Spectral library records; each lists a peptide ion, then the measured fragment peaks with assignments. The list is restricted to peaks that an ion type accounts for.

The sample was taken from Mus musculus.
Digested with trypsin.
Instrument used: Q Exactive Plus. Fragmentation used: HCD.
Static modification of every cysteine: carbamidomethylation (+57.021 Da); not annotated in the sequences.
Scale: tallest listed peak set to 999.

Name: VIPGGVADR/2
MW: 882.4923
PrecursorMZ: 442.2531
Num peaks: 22
70.066 999 imm(P)
72.081 321 imm(V)
86.097 752 imm(L/I)
88.039 52 imm(D)
112.087 44 imm(R-NH3)
127.086 45 internal PG-CO
155.081 82 internal PG
158.092 33 y1-NH3
175.119 286 y1
185.164 326 a2
212.102 37 internal PGG
213.156 82 b2
279.133 222 y6-NH3²⁺
290.145 40 y2
311.172 29 internal PGGV
336.176 742 y7²⁺
361.182 54 y3
460.254 25 y4
517.271 136 y5
574.293 435 y6
654.315 23 y7-NH3
671.345 385 y7
Confidence: 0.99